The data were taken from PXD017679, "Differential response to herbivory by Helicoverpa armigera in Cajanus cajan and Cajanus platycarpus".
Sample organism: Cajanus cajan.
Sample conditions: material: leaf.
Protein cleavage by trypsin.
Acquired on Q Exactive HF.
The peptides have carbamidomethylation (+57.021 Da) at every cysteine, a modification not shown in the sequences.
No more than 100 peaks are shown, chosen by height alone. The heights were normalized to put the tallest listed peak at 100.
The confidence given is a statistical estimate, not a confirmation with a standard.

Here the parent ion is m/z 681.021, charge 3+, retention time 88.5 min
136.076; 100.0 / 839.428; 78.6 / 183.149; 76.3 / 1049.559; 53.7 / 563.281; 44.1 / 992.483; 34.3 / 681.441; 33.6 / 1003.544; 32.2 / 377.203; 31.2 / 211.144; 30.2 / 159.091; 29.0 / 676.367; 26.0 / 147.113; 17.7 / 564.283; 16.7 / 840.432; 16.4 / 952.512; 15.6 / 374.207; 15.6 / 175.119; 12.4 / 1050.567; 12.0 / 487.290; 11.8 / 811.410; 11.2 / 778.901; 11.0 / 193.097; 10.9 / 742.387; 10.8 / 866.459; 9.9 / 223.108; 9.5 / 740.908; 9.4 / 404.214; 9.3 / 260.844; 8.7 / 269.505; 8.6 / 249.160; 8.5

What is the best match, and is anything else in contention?
KHSEFISYPIYLWTEK
Reliability: 0.99

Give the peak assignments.
y1 147.113 | y3 377.203 | y4 563.281 | y5 676.367 | y6 839.428 | y7 952.512 | y8 1049.559 | b6 742.387 | b8 992.483 | b7-H2O 811.410 | int. PI-CO 183.149 | int. PI 211.144 | int. YPI 374.207 | int. PIYL 487.290 | int. YLWT 564.283 | imm. Y 136.076 | imm. W 159.091 | y6 iso1 840.432 | y8 iso1 1050.567